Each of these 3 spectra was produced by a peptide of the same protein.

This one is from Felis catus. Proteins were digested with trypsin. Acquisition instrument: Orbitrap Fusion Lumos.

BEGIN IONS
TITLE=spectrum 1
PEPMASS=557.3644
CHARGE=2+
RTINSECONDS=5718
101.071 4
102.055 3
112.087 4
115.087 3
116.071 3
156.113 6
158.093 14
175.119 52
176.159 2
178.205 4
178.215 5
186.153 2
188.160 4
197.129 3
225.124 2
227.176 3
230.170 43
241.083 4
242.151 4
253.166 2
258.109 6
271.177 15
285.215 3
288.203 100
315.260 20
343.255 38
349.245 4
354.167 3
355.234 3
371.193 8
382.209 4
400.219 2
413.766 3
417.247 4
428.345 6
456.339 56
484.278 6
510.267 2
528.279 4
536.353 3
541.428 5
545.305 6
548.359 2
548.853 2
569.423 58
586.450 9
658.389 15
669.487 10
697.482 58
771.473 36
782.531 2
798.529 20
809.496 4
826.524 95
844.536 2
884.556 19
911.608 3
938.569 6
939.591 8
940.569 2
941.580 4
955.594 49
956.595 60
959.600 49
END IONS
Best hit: [+229.1629]-LLLQEIR 0.99
What each peak is: {"101.071": "imm Q", "102.055": "imm E", "112.087": "imm R-NH3", "158.093": "y1-NH3", "175.119": "y1", "227.176": "internal-LL", "230.170": "tag ion", "242.151": "internal-LQ", "258.109": "internal-QE", "271.177": "y2-NH3", "288.203": "y2", "315.260": "a1", "343.255": "b1", "355.234": "internal-LLQ", "371.193": "internal-LQE", "400.219": "y3-NH3", "417.247": "y3", "428.345": "a2", "456.339": "b2", "484.278": "internal-LLQE", "528.279": "y4-NH3", "541.428": "a3", "545.305": "y4", "548.359": "p-H2O^2", "548.853": "p-NH3^2", "569.423": "b3", "658.389": "y5", "669.487": "a4", "697.482": "b4", "771.473": "y6", "798.529": "a5", "809.496": "b5-NH3", "826.524": "b5"}

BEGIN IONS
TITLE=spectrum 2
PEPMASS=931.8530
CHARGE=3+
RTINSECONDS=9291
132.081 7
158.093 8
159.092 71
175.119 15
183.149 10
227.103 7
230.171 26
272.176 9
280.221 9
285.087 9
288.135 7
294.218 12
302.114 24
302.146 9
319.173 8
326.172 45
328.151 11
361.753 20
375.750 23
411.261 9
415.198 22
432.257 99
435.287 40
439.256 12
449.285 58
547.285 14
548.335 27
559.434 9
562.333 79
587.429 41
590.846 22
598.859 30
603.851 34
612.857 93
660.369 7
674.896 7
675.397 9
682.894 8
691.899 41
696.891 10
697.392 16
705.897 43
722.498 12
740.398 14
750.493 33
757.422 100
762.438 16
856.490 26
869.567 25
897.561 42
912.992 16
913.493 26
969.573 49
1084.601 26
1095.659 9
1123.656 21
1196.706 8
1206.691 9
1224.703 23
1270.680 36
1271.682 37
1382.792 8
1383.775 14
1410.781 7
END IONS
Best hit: [+229.1629]-K[+229.1629]YFPETWIWDLVPLDLSGR 0.99
What each peak is: {"158.093": "y1-NH3", "159.092": "imm W", "175.119": "y1", "227.103": "internal-PE", "230.171": "tag ion", "288.135": "internal-TW", "294.218": "b1^2", "302.114": "internal-WD", "302.146": "y3-NH3", "319.173": "y3", "326.172": "internal-PLD", "328.151": "internal-PET", "375.750": "b2^2", "415.198": "internal-IWD", "432.257": "y4", "439.256": "internal-PLDL", "449.285": "b3^2", "547.285": "y5", "559.434": "a1", "562.333": "b5^2", "587.429": "b1", "603.851": "b6-H2O^2", "612.857": "b6^2", "660.369": "y6", "696.891": "b7-H2O^2", "697.392": "b7-H2O^2 isotope", "705.897": "b7^2", "722.498": "a2", "740.398": "y7-NH3", "750.493": "b2", "757.422": "y7", "762.438": "b8^2", "856.490": "y8", "869.567": "a3", "897.561": "b3", "912.992": "b10^2", "913.493": "b10^2 isotope", "969.573": "y9", "1084.601": "y10", "1095.659": "a5", "1123.656": "b5", "1196.706": "a6", "1206.691": "b6-H2O", "1224.703": "b6", "1270.680": "y11", "1271.682": "y11 isotope", "1382.792": "a7", "1383.775": "y12", "1410.781": "b7"}

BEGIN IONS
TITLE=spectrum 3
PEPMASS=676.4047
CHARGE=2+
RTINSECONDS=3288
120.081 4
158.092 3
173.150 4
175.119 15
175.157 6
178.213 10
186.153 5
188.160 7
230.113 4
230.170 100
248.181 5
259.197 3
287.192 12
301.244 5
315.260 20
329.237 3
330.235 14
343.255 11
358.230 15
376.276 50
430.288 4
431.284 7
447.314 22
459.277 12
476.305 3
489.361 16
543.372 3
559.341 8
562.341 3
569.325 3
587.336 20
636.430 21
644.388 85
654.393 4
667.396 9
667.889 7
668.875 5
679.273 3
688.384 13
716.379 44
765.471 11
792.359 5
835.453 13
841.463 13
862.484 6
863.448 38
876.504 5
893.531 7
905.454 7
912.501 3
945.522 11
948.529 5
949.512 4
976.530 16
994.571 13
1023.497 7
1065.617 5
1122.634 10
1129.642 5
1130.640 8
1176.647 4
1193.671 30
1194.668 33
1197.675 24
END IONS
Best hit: [+229.1629]-GATQEFIK[+229.1629] 0.99
What each peak is: {"120.081": "imm F", "230.170": "tag ion", "259.197": "a1", "287.192": "b1", "330.235": "a2", "358.230": "b2", "376.276": "y1", "431.284": "a3", "459.277": "b3", "489.361": "y2", "559.341": "a4", "569.325": "b4-H2O", "587.336": "b4", "636.430": "y3", "667.396": "p-H2O^2", "667.889": "p-NH3^2", "688.384": "a5", "716.379": "b5", "765.471": "y4", "835.453": "a6", "863.448": "b6", "876.504": "y5-NH3", "893.531": "y5", "976.530": "b7", "994.571": "y6", "1065.617": "y7"}

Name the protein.
Pregnancy zone protein-like (PZP, A0ABI7YCX2).

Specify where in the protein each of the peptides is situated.
GATQEFIK (106-113), KYFPETWIWDLVPLDLSGR (740-758), LLLQEIR (1306-1312).

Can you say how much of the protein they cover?
34/1485 residues (2%).